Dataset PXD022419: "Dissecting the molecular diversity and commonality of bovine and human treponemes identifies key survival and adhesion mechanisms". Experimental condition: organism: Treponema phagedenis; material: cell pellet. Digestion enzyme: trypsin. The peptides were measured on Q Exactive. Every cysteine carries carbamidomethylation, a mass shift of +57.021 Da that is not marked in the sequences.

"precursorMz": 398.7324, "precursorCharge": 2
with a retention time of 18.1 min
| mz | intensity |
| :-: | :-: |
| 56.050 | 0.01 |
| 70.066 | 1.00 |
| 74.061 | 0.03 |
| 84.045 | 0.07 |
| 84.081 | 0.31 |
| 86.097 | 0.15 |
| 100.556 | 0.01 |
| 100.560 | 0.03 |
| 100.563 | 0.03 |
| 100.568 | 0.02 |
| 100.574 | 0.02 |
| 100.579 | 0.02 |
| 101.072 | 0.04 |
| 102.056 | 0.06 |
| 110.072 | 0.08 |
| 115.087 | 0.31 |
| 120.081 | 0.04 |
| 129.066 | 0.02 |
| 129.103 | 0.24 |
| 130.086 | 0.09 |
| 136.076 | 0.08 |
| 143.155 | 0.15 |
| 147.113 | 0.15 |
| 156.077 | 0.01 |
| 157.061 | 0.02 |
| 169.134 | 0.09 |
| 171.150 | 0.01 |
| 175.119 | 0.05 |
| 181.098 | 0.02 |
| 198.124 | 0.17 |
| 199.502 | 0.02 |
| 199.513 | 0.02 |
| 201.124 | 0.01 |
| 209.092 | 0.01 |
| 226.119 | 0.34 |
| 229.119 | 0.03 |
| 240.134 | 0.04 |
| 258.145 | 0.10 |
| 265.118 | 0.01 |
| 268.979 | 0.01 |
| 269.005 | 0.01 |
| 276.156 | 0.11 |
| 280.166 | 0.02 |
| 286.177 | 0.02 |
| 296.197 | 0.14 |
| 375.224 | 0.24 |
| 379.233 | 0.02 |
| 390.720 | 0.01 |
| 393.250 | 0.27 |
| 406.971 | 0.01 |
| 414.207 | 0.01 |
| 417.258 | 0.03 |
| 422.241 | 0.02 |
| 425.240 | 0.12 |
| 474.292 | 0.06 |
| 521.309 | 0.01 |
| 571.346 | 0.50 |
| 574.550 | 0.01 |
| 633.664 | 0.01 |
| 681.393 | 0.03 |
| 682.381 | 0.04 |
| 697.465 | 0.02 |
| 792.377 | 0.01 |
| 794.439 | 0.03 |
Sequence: PQPVVEK
Assignment confidence: 99%
Alternative assignments: none
Calculated mass: 795.4491 Da; Precursor mass error: +1.5 ppm; Backbone bonds with an ion: 5 of 6; Order not fixed by the main ion series: P1-Q2
Ions assigned: 70.066 = imm. P, 571.346 = y5, 226.119 = b2, 84.081 = imm. K-NH3, 375.224 = y3, 129.103 = y1-H2O, 198.124 = a2, 147.113 = y1, 296.197 = internal PVV, 425.240 = internal PVVE, 276.156 = y2, 258.145 = y2-H2O, 130.086 = y1-NH3, 84.045 = imm. E-H2O, 102.056 = imm. E, 474.292 = y4, 682.381 = y6-NH3, 101.072 = imm. Q, 229.119 = internal VE, 681.393 = y6-H2O, 422.241 = b4, 286.177 = y5++, 201.124 = internal VE-CO, 209.092 = b2-NH3, 521.309 = b5